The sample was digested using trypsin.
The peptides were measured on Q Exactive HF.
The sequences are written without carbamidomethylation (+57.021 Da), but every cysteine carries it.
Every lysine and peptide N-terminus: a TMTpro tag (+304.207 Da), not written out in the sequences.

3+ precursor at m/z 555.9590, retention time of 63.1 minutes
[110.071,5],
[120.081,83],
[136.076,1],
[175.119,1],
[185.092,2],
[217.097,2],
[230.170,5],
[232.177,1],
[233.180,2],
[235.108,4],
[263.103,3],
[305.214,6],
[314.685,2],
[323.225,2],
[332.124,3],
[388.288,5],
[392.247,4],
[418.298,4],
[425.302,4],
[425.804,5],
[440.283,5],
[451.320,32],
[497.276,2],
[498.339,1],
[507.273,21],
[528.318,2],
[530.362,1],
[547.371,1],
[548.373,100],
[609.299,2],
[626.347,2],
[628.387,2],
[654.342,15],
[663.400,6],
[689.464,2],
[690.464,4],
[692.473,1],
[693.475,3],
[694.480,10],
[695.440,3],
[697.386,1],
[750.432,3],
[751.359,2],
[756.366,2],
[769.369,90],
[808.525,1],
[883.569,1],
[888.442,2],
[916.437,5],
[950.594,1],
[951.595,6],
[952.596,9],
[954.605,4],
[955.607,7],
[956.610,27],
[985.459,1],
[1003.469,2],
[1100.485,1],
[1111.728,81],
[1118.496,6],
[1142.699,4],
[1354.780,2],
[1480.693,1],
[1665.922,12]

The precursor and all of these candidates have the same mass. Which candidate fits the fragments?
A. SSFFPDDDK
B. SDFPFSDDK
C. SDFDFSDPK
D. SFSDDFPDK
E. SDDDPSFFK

C fits best.

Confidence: secure
Ions assigned: 120.081 (Imm-F); 217.097 (internal-FS-H2O); 235.108 (internal-FS); 263.103 (internal-DF); 305.214 (cleaved tag); 392.247 (b1); 451.320 (y1); 507.273 (b2); 530.362 (y2-H2O); 548.373 (y2); 626.347 (a3); 654.342 (b3); 663.400 (y3); 750.432 (y4); 751.359 (b4-H2O); 769.369 (b4); 888.442 (a5); 916.437 (b5); 985.459 (b6-H2O); 1003.469 (b6); 1100.485 (b7-H2O); 1118.496 (b7)